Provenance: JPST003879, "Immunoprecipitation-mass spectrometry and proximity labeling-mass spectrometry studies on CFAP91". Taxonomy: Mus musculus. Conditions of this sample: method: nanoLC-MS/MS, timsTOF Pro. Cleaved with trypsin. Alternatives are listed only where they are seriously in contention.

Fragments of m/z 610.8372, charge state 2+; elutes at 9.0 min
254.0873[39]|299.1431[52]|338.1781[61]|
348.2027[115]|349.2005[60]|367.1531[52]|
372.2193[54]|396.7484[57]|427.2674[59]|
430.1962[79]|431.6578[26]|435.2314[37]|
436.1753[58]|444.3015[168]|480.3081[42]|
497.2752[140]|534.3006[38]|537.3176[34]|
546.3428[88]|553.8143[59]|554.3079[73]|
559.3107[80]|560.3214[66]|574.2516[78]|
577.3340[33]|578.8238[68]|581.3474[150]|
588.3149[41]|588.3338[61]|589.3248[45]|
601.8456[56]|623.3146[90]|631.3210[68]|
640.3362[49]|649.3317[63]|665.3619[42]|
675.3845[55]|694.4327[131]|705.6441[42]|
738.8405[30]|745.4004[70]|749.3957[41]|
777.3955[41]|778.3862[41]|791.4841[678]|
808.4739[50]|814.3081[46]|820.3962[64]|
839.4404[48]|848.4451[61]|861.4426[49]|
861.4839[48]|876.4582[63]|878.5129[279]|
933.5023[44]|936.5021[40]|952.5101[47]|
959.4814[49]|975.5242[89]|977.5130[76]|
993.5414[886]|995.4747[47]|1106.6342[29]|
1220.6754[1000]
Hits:
1. [+57.0215]-GLDSPLHVVAR (65%)
Observed mass: 1219.660 Da
Ion assignments: 348.2027: internal PLH | 427.2674: y4-NH3 | 430.1962: b4 | 435.2314: internal SPLH | 444.3015: y4 | 497.2752: y9^2 | 553.8143: y10^2 | 581.3474: y5 | 601.8456: precursor-H2O^2 | 640.3362: b6 | 694.4327: y6 | 749.3957: a7 | 777.3955: b7 | 791.4841: y7 | 861.4839: y8-NH3 | 876.4582: b8 | 878.5129: y8 | 975.5242: b9 | 993.5414: y9 | 1106.6342: y10 | 1220.6754: precursor